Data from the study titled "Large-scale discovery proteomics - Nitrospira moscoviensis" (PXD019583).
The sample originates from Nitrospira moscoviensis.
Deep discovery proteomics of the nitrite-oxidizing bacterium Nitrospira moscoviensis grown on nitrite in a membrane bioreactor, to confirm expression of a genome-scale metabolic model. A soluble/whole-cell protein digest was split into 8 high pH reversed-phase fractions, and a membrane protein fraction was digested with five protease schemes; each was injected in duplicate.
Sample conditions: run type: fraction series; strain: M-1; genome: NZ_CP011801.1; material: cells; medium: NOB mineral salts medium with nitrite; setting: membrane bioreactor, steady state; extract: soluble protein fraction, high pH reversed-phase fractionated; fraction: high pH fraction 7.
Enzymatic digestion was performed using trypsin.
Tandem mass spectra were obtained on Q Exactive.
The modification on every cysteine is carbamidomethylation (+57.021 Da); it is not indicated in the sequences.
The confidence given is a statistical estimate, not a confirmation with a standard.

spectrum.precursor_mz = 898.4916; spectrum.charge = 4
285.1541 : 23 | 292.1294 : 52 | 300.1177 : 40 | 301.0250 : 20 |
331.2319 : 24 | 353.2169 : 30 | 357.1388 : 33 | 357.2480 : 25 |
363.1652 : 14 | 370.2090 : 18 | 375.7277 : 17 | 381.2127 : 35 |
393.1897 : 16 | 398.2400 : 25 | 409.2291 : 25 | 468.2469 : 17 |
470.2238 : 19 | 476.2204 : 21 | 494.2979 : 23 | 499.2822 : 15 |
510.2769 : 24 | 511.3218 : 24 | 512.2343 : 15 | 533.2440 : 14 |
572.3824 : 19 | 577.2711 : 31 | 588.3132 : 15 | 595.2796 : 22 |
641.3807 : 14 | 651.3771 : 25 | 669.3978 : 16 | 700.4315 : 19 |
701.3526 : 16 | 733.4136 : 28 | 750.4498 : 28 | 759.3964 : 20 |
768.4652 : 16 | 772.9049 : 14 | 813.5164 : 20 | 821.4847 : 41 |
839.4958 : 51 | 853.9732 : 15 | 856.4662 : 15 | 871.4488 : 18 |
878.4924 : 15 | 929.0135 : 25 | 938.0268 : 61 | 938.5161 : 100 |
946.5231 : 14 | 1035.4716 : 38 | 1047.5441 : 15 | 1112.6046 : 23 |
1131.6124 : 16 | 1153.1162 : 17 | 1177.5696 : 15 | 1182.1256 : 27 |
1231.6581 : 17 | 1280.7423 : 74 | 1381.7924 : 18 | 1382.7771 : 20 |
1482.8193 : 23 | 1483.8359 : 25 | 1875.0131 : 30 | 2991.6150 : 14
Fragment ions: 1280.7423 is y12, 938.0268 is y18^2+, 292.1294 is int(YQ), 839.4958 is b9, 821.4847 is b9-H2O, 381.2127 is b4-NH3, 1875.0131 is y18, 733.4136 is y14-NH3^2+, 750.4498 is b8-H2O, 651.3771 is b7-H2O, 929.0135 is y18-H2O^2+, 398.2400 is b4, 331.2319 is y3, 511.3218 is b5, 494.2979 is b5-NH3, 285.1541 is b3, 1112.6046 is b11-H2O, 595.2796 is int(PASHTT), 813.5164 is y7, 572.3824 is y5, 700.4315 is y6, 1381.7924 is y13, 370.2090 is int(LQQ), 468.2469 is int(PGALE), 1153.1162 is y22^2+, 768.4652 is b8, 669.3978 is b7, 393.1897 is int(PASH), 853.9732 is y16^2+, 363.1652 is int(AYQ)
Assignment: QVGLIGTVAYQVGSETIPASHTTPGALELQQLLAK, probability 0.90
PTMs: none; Formula: C160H264N42O51; Precursor error: +0.5 ppm; Cleavages seen: 15 of 34; Species: Nitrospira moscoviensis; Observed mass: 3589.937 Da
Another precursor seems to contribute: VLQASPAVDEIILAVPQSEMDYCLSHLVTPHR [z=4] - 409.2291 is y3, 499.2822 is b5, 510.2769 is y4, 946.5231 is y8